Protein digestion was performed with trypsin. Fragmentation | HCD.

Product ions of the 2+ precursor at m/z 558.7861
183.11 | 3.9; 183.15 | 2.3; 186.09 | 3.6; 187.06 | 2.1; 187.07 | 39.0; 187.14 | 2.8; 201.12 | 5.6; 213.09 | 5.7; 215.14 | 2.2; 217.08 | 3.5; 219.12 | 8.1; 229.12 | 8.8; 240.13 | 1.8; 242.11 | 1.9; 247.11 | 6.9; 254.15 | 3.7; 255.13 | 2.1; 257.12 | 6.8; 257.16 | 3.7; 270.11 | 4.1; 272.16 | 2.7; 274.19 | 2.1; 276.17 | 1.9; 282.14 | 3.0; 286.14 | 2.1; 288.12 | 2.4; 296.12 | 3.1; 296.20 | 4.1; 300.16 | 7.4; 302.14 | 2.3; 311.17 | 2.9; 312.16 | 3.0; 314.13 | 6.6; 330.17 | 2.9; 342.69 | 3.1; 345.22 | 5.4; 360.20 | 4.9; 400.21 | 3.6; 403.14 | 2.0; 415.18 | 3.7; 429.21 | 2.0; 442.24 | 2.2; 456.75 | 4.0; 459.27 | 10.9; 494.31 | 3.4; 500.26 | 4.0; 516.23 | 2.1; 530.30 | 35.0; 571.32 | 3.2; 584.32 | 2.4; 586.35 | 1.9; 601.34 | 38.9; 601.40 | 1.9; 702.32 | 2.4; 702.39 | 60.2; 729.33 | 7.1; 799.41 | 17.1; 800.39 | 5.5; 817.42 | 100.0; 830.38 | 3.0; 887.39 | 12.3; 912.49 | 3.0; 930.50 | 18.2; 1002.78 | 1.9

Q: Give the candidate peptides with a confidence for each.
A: DALDTAANAVR
Probability: 0.99
Lower-ranked matches: none close

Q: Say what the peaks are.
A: 186.09 internal-AN, 187.07 b2+, 201.12 internal-LD-CO, 217.08 internal-DT, 229.12 internal-LD, 257.12 internal-AAN, 257.16 y2-NH3+, 270.11 internal-DTA-H2O, 272.16 a3+, 274.19 y2+, 282.14 b3-H2O+, 288.12 internal-DTA, 300.16 b3+, 312.16 internal-LDT-H2O, 330.17 internal-LDT, 342.69 y7-H2O++, 345.22 y3+, 400.21 y8-H2O++, 415.18 b4+, 442.24 y4-NH3+, 456.75 y9-H2O++, 459.27 y4+, 516.23 b5+, 530.30 y5+, 584.32 y6-NH3+, 601.34 y6+, 702.39 y7+, 799.41 y8-H2O+, 800.39 y8-NH3+, 817.42 y8+, 912.49 y9-H2O+, 930.50 y9+
Probable second peptide in the scan: M[+15.9949]VLPDTLGTGGDSHTR, charge 3, m/z 558.27; its peaks: 247.11 b2+, 276.17 y2+, 360.20 b3+, 500.26 y4+, 729.33 y7+, 830.38 y8+, 887.39 y9+